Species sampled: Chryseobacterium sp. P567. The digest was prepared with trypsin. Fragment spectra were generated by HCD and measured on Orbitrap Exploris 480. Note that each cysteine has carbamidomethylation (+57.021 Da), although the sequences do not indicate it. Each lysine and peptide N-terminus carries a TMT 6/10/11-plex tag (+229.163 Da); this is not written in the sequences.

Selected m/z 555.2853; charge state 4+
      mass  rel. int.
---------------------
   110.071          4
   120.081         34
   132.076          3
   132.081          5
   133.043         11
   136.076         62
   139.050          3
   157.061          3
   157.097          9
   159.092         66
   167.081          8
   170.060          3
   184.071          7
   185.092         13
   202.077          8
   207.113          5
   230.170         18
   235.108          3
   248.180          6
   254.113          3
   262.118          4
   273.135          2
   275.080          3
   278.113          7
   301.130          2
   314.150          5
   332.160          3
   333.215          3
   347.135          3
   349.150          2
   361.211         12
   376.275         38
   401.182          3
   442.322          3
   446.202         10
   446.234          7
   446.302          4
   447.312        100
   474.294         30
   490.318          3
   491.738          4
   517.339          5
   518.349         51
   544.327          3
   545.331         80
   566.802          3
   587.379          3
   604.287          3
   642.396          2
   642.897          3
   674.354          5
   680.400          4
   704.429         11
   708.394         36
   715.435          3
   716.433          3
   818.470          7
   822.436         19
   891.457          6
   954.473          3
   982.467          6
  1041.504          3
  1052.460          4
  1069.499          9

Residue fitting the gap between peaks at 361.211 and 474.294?
Peak-to-peak difference 113.083; matches leucine or isoleucine (L/I), residue mass 113.084.

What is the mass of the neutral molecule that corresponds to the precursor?
2217.112 Da, from (m/z − 1.00728) × 4.

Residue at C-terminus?
Lysine (K)

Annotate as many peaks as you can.
376.275: y1 | 447.312: y2 | 518.349: y3 | 704.429: y4 | 818.470: y5 | 361.211: b1 | 474.294: b2 | 545.331: b3 | 708.394: b4 | 822.436: b5 | 982.467: b6 | 1069.499: b7 | 566.802: y8-NH3++ | 333.215: a1 | 446.302: a2 | 517.339: a3 | 680.400: a4 | 954.473: a6 | 1041.504: a7 | 157.097: internal SP-CO | 167.081: internal SP-H2O | 185.092: internal SP | 207.113: internal AY-CO | 235.108: internal AY | 262.118: internal FN | 273.135: internal NW-CO | 275.080: internal NC | 278.113: internal YN | 301.130: internal NW | 314.150: internal PSF-H2O | 332.160: internal PSF | 349.150: internal AYN | 446.202: internal PSFN | 120.081: Imm-F | 133.043: Imm-C(cam) | 136.076: Imm-Y | 159.092: Imm-W | 230.170: cleaved tag

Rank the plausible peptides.
MLAYNCSPSFNWAAK, 0.99

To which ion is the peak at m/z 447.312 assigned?
The signal at m/z 447.312 is annotated y2: the last 2 residues (AK), charge 1+.

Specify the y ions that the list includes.
y1, y2, y3, y4 and y5.

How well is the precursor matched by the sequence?
That is an error of +0.2 ppm, since the calculated m/z is 555.2852.

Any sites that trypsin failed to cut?
None.